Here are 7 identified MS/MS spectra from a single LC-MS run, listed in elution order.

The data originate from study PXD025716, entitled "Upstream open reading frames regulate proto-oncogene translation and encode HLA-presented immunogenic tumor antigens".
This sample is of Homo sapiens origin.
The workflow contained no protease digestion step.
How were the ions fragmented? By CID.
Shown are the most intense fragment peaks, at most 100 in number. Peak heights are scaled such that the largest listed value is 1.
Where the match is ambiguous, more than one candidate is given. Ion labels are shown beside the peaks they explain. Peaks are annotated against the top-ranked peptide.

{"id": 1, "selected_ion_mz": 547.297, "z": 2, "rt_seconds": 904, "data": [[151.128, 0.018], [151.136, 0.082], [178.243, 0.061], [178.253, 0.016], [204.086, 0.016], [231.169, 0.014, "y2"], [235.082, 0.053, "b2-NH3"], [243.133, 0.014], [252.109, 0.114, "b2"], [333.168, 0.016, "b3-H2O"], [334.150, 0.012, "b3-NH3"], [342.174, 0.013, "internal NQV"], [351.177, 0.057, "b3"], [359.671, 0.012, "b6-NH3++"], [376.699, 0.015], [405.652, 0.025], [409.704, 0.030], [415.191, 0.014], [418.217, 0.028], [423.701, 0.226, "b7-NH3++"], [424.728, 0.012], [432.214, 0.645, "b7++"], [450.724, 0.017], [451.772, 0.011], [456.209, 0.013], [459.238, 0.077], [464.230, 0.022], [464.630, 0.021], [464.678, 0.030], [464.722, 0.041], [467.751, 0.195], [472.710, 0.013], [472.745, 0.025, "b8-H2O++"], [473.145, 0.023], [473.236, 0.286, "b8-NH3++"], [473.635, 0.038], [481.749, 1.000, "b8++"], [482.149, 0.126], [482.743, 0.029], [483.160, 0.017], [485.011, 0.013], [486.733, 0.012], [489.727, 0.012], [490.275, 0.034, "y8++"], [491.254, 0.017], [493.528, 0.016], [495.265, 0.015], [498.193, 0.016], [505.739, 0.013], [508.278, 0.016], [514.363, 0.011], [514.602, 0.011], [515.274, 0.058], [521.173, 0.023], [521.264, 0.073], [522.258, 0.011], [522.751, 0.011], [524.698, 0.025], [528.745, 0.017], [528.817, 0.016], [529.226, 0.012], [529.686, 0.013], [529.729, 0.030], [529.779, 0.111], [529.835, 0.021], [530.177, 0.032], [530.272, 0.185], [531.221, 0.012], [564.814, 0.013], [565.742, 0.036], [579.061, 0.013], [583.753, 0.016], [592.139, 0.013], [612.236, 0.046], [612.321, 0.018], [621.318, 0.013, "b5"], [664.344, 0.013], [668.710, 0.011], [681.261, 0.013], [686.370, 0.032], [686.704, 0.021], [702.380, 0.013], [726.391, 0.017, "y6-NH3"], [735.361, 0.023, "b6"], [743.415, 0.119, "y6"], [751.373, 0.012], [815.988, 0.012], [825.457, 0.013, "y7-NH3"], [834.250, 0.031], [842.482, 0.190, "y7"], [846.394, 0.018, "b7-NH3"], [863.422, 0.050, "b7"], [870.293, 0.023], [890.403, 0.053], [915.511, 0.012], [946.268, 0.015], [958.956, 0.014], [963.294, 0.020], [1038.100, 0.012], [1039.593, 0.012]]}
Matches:
  NHVRNNQVL - 0.99

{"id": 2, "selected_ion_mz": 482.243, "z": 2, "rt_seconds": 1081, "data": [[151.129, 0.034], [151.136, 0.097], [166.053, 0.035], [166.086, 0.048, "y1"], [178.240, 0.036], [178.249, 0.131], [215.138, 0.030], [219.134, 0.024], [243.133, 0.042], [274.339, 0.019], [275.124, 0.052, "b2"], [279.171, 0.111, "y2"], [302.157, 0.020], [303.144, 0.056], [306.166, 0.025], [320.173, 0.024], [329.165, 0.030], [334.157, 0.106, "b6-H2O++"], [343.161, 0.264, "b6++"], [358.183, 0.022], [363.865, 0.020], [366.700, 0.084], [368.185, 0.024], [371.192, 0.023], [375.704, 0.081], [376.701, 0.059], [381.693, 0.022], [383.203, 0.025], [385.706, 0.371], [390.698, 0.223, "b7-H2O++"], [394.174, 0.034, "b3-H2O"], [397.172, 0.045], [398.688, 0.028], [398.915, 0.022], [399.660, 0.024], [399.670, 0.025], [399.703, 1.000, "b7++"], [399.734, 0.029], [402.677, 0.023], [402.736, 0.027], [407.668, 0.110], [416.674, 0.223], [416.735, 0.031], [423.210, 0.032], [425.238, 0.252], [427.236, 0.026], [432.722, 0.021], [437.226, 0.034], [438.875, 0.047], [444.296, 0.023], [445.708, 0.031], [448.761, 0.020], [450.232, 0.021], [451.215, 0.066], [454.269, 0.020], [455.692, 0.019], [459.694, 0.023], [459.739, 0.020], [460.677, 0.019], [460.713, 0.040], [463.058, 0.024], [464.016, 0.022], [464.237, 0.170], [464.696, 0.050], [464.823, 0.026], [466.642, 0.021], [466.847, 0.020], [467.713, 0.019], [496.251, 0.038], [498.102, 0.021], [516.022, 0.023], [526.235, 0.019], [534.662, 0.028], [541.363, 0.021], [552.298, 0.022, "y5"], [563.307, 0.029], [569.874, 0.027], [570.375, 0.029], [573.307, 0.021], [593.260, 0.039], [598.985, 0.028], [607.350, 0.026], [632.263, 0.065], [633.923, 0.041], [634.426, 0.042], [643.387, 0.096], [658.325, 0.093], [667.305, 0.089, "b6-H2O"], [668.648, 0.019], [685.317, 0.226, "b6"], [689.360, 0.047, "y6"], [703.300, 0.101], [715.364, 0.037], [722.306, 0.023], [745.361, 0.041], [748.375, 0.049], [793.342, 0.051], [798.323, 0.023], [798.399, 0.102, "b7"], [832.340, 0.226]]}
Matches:
  HHHSSVIF - 0.90
Likely also present: GLAEDSPKM[Oxidation], 2+, precursor 482.22. Ions: 166.053 [y1], 371.192 [b4], 593.260 [y5], 722.306 [y6], 793.342 [y7]

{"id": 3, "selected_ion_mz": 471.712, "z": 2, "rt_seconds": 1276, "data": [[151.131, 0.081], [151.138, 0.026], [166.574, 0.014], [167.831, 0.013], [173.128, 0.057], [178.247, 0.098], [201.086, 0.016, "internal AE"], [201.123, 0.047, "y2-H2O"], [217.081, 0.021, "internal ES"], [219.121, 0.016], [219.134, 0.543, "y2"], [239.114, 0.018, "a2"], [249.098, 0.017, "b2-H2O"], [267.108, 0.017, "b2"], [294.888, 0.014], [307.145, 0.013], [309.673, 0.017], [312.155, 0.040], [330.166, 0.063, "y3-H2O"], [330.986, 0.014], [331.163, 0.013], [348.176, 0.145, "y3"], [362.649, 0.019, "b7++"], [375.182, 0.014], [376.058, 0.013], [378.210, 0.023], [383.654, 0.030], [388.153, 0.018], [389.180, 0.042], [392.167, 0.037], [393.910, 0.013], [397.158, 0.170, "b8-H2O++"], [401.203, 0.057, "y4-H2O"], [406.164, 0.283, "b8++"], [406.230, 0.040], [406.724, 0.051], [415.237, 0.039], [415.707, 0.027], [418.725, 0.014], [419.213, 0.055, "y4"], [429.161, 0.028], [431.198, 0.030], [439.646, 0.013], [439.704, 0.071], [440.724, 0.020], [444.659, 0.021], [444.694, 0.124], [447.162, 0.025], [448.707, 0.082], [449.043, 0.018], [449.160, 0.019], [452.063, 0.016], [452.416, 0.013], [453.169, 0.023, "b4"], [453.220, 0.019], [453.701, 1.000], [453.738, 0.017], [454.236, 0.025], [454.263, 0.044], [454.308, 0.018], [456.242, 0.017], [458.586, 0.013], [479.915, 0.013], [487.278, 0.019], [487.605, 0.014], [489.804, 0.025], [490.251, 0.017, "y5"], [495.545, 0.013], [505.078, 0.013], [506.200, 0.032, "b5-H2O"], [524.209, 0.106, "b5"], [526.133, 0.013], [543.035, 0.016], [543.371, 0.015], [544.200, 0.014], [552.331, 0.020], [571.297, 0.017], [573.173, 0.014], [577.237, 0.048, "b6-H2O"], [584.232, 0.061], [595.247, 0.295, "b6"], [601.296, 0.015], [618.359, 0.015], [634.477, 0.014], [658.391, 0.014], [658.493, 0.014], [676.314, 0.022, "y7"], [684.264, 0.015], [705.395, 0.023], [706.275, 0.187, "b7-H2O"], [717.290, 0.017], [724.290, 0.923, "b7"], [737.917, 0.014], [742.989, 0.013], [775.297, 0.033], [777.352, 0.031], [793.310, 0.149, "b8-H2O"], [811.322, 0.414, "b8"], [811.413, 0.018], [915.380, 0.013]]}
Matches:
  EHDAAAESL - 0.99

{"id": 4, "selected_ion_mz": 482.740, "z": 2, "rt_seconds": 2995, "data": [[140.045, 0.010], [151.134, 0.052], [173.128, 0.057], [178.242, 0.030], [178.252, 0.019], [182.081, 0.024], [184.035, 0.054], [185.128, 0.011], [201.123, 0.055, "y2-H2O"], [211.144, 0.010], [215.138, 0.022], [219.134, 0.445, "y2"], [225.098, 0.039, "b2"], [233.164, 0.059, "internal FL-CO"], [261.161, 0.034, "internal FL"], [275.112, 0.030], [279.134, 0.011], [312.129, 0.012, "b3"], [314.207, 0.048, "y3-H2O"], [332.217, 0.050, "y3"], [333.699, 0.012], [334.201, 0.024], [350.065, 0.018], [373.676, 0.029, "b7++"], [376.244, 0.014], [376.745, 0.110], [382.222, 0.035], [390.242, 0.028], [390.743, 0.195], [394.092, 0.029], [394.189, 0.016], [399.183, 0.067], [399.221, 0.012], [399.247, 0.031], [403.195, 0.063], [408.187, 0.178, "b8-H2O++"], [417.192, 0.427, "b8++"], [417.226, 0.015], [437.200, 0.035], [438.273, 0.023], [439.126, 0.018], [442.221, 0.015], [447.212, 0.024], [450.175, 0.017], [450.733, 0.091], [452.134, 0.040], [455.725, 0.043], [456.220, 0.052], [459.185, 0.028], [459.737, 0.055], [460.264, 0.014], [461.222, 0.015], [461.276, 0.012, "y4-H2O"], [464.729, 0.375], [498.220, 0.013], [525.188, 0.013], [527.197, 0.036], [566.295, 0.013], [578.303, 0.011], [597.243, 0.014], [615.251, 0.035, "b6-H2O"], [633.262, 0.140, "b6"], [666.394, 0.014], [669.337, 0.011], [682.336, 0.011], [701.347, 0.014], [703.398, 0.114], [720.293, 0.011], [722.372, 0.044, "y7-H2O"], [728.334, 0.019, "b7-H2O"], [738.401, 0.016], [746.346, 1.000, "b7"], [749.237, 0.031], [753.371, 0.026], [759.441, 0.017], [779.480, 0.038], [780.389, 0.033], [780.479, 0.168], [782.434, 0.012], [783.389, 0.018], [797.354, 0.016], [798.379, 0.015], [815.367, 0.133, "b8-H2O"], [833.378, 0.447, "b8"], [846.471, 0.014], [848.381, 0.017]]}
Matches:
  SHSSSFLSL - 0.99

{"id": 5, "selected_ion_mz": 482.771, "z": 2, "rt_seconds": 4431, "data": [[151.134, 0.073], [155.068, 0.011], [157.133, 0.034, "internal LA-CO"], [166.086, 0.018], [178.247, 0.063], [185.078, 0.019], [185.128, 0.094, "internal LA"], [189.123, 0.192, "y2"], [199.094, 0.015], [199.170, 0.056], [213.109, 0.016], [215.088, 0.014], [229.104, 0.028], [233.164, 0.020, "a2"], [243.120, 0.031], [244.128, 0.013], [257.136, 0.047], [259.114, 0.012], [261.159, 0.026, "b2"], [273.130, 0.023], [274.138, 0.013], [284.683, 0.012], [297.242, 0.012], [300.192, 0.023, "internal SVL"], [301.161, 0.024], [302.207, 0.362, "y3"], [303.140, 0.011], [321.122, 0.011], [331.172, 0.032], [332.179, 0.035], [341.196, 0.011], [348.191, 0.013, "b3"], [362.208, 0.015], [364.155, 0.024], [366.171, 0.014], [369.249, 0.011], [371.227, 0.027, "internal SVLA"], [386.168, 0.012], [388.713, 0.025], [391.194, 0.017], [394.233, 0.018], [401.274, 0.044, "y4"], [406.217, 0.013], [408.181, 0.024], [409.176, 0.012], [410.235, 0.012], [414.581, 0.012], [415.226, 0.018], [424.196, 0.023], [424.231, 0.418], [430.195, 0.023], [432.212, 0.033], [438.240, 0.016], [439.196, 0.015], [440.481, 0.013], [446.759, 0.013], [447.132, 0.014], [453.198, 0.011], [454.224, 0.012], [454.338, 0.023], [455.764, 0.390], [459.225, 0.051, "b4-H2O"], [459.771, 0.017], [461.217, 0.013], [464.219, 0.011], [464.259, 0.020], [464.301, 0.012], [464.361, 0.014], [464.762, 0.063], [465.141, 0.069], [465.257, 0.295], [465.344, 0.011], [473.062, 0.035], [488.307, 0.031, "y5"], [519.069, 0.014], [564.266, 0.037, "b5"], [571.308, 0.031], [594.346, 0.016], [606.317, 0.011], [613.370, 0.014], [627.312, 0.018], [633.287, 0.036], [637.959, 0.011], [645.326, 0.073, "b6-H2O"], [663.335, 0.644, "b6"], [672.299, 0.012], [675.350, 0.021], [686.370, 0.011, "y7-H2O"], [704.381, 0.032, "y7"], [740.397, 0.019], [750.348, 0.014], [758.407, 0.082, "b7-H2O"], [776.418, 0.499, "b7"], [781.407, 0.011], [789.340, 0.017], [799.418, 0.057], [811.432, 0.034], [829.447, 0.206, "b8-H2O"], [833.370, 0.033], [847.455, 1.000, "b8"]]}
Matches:
  FLSESVLAV - 0.99

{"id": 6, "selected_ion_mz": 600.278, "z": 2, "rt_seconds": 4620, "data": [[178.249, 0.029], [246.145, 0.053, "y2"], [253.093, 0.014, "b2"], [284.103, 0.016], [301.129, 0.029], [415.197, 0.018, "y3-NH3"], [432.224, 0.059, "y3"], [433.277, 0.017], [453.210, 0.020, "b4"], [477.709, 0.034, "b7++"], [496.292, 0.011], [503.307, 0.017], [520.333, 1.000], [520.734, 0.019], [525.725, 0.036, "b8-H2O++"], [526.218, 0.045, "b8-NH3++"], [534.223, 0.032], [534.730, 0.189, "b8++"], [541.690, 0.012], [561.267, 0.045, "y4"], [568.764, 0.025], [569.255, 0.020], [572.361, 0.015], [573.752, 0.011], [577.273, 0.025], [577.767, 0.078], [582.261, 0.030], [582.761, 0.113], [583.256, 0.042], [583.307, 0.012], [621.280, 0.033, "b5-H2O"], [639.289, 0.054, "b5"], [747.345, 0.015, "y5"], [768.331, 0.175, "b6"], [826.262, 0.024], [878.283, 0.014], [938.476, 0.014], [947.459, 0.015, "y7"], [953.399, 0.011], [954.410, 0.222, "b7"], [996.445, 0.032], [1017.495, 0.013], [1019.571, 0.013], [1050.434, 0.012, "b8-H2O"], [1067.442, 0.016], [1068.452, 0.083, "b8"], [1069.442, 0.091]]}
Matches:
  DHLSWEWNL - 0.99

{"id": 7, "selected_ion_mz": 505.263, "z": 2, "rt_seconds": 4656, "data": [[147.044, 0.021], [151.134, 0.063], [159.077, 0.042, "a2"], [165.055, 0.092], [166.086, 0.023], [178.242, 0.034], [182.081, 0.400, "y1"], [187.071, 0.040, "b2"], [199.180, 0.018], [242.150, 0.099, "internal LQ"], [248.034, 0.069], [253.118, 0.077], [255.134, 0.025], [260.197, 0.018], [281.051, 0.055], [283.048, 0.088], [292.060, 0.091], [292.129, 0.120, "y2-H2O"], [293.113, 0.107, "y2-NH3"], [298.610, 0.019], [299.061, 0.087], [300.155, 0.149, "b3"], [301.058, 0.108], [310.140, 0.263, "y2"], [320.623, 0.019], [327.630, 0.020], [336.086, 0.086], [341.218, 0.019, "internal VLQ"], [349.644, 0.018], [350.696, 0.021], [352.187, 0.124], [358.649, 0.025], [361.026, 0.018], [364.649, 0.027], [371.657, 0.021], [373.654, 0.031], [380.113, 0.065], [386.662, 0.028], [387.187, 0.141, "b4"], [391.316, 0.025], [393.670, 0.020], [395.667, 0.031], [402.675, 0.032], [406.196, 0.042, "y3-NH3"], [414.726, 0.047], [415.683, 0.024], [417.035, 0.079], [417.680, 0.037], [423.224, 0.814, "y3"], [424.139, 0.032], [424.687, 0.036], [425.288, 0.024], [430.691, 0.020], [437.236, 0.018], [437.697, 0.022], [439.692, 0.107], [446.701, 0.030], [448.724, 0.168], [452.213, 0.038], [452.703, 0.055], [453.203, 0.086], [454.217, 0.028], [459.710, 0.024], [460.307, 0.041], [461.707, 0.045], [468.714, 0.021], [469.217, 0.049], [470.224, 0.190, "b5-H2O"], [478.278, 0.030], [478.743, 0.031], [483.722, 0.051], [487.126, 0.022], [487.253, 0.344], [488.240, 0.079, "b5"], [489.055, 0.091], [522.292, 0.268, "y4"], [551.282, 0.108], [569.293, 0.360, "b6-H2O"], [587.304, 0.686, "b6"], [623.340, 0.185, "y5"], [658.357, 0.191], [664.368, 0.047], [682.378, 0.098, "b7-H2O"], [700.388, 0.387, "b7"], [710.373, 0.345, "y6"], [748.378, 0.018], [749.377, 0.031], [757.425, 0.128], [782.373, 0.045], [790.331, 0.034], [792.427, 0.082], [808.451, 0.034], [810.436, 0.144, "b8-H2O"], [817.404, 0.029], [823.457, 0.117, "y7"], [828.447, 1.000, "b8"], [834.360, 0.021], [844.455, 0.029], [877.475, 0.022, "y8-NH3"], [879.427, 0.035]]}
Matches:
  DALSTVLQY - 0.99